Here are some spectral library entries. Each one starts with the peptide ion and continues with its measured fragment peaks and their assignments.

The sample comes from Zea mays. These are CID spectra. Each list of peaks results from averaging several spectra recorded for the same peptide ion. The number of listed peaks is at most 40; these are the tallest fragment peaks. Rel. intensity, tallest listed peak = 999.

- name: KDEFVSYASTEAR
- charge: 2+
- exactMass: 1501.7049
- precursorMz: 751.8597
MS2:
373.166; 136 (b3)
492.231; 166 (y9^2)
493.224; 193
520.234; 179 (b4)
563.270; 134 (y5)
591.306; 163 (a5)
597.238; 182
619.299; 394 (b5)
634.305; 298 (y6)
651.817; 151
655.282; 178
656.294; 213
657.290; 137
674.373; 159
690.823; 149
691.322; 185
699.828; 489
706.333; 155 (b6)
742.845; 155 (parent-H2O^2)
743.338; 187 (parent-NH3^2)
743.838; 263 (parent-NH3^2 iso1)
797.368; 297 (y7)
837.435; 353
841.386; 143
842.381; 205
884.399; 999 (y8)
886.407; 168
908.470; 343
957.407; 119
958.411; 180
961.432; 213
983.466; 494 (y9)
1045.532; 182
1057.467; 174
1058.455; 299
1130.534; 149 (y10)
1187.500; 123
1188.497; 211
1258.537; 132
1259.543; 347
Match confidence: 99%

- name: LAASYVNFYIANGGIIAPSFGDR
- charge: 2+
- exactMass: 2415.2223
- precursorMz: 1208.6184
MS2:
226.150; 159
230.110; 96 (int. AAS)
256.163; 105 (b3)
262.115; 95 (int. NF)
263.138; 167 (int. YV)
277.150; 94 (int. YI)
284.122; 140
298.172; 104
304.125; 150 (int. ASY-H2O)
322.138; 119 (int. ASY)
325.182; 188 (b4-H2O)
330.136; 107 (y3-NH3)
343.194; 174 (b4)
347.165; 195 (y3)
348.160; 92
357.174; 103
361.185; 120 (int. VNF)
417.208; 96
425.179; 125 (int. NFY)
458.216; 105
460.252; 95
478.262; 182 (a5)
488.246; 102 (b5-H2O)
492.244; 110
495.241; 92
506.257; 163 (b5)
605.326; 121 (b6)
661.289; 115 (y6-NH3)
678.315; 999 (y6)
732.315; 95
749.352; 633 (y7)
862.434; 253 (y8)
866.431; 176 (b8)
1089.559; 176 (y11)
1203.604; 177 (y12)
1206.629; 122
1274.640; 300 (y13)
1387.724; 142 (y14)
1550.786; 92 (y15)
1551.784; 114 (y15 iso1)
Match confidence: 99%